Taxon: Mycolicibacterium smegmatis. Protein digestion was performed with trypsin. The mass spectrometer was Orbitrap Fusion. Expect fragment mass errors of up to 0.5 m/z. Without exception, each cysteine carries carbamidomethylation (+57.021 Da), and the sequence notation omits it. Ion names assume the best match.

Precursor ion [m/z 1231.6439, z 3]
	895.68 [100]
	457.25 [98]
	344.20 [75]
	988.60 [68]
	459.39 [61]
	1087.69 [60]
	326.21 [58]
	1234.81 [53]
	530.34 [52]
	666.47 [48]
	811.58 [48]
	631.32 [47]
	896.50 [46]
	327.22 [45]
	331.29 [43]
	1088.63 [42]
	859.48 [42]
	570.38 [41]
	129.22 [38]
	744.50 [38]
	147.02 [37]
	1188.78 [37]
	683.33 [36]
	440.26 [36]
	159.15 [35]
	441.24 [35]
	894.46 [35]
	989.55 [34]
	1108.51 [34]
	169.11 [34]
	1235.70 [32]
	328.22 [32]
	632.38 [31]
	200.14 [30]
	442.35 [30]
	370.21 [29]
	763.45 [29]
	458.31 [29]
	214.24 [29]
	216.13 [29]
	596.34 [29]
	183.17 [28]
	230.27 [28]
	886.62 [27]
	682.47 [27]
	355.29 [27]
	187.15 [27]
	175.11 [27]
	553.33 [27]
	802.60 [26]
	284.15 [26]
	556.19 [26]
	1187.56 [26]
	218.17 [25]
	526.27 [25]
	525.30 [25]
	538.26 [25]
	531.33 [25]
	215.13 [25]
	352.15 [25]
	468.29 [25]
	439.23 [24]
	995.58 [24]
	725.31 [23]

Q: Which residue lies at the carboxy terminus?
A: Lysine, written K.

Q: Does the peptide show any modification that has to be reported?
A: None to report.

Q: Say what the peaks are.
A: 147.02 y1 +K | 218.17 y2 +A | 331.29 y3 +L | 459.39 y4 +Q | 230.27 y4++ | 530.34 y5 +A | 631.32 y6 +T | 744.50 y7 +L | 859.48 y8 +D | 988.60 y9 +E | 1087.69 y10 +V | 1234.81 y11 +F | 811.58 y15++ | 895.68 y17++ +PA | 216.13 b2 +NT | 344.20 b3 +Q | 457.25 b4 +L | 570.38 b5 +L | 683.33 b6 +L | 129.22 y1-H2O | 200.14 y2-H2O | 326.21 b3-H2O | 439.23 b4-H2O | 440.26 b4-NH3 | 553.33 b5-NH3 | 159.15 immonium W | 458.31 b4 iso1 | 531.33 y5 iso1 | 989.55 y9 iso1 | 1088.63 y10 iso1 | 1235.70 y11 iso1

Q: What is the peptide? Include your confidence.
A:
1. NTQLLLLEESHIGQVLDPAGGSWFVEDLTAQLAK, probability 99%